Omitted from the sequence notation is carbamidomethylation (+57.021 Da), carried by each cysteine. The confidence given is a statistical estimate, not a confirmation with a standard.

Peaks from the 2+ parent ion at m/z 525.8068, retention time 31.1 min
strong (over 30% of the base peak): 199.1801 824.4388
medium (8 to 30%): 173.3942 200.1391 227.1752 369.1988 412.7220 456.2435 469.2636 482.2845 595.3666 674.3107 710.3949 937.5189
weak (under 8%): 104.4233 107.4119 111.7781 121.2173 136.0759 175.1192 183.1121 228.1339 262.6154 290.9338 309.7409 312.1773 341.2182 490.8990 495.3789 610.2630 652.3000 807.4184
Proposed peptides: {"IINDLLGHR": "firm, 99%"}
Modified residues: none
Elemental formula: C46H79N15O13
Theoretical neutral mass: 1049.5982 Da
Mass error: +0.8 ppm
Share of listed intensity explained: 77%
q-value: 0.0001
Protein match: Cyclic di-GMP phosphodiesterase Gmr (gmr5, A0A0D8FU03)
Position in protein: 416-424
Measured neutral mass: 1049.599 Da
Order not fixed by the main ion series: none
Fragment matches:
mz,ion
175.1192,y_1
199.1801,a_2
200.1391,IN-CO internal
227.1752,b_2
228.1339,IN internal
312.1773,y_2
341.2182,b_3
369.1988,y_3
412.7220,y_7^2
456.2435,b_4
469.2636,y_8^2
482.2845,y_4
595.3666,y_5
710.3949,y_6
824.4388,y_7
937.5189,y_8

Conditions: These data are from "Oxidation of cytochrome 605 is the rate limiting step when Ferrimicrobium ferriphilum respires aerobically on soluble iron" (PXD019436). The sample under study is from Ferrimicrobium acidiphilum DSM 19497. Sample conditions: run type: fraction series; strain: DSM 19497; material: cells; fraction: basic reverse phase fraction 02. The protein sample was treated with trypsin for digestion. Instrument = Orbitrap Fusion; fragmentation = HCD.